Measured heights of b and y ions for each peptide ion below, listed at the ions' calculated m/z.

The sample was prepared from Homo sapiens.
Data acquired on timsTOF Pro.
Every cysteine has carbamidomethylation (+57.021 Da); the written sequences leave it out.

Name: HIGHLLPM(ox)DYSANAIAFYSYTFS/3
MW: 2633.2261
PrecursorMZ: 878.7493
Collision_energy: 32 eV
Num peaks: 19
253.118 58 y2
354.166 41 y3
517.229 71 y4
604.261 44 y5
640.808 58 b11^2
671.399 22 b6
676.327 42 b12^2
733.348 100 b13^2
768.867 43 b14^2
825.409 45 b15^2
860.927 65 b16^2
914.393 27 y7
934.462 84 b17^2
985.430 37 y8
1015.993 42 b18^2
1059.509 69 b19^2
1191.565 69 b21^2
1192.549 49 y21^2
1283.594 19 y11

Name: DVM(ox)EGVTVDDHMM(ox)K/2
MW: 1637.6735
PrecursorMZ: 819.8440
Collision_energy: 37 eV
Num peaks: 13
362.138 100 b3
425.189 21 y3
491.181 64 b4
548.202 51 b5
562.248 85 y4
647.271 42 b6
677.275 68 y5
792.302 48 y6
891.370 44 y7
962.414 34 b9
992.418 26 y8
1148.507 63 y10
1277.550 51 y11

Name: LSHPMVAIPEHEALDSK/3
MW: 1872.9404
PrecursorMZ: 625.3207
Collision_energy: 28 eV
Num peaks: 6
606.813 71 b11^2
706.853 69 b13^2
820.909 69 b15^2
837.419 86 y15^2
880.935 100 y16^2
1412.699 20 b13

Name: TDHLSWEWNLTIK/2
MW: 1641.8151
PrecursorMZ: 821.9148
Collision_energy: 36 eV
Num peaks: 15
260.197 50 y2
354.141 73 b3
361.245 42 y3
467.225 100 b4
554.257 33 b5
588.372 67 y5
740.336 30 b6
774.451 62 y6
869.379 36 b7
903.493 50 y7
1055.458 31 b8
1089.573 19 y8
1169.501 21 b9
1176.605 27 y9
1289.689 35 y10

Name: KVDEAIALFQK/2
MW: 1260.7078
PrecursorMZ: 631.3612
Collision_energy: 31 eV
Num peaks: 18
228.171 66 b2
275.171 48 y2
343.198 67 b3
422.240 60 y3
472.240 31 b4
535.324 100 y4
543.277 67 b5
606.361 92 y5
656.361 18 b6
719.445 69 y6
727.398 50 b7
790.482 44 y7
840.483 24 b8
919.525 65 y8
987.551 52 b9
1034.552 33 y9
1115.609 38 b10
1133.620 38 y10

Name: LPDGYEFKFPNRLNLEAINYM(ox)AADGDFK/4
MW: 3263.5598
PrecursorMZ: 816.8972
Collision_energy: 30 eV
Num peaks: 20
294.181 100 y2
466.230 98 y4
517.218 82 y9^2
549.269 60 b9^2
574.240 68 y10^2
581.257 58 y5
652.294 33 y6
675.298 42 b6
723.331 68 y7
732.867 57 b12^2
870.366 54 y8
902.973 44 b15^2
950.462 79 b8
967.494 56 b16^2
1003.013 31 b17^2
1033.430 13 y9
1035.999 52 y18^2
1116.576 50 b19^2
1147.472 73 y10
1271.625 43 b21^2

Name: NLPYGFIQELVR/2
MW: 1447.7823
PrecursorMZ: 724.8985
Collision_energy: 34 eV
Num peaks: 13
274.187 62 y2
325.187 81 b3
387.271 58 y3
488.250 48 b4
516.314 79 y4
545.272 52 b5
644.373 72 y5
757.457 62 y6
805.424 47 b7
904.525 54 y7
961.547 100 y8
1124.610 49 y9
1221.663 18 y10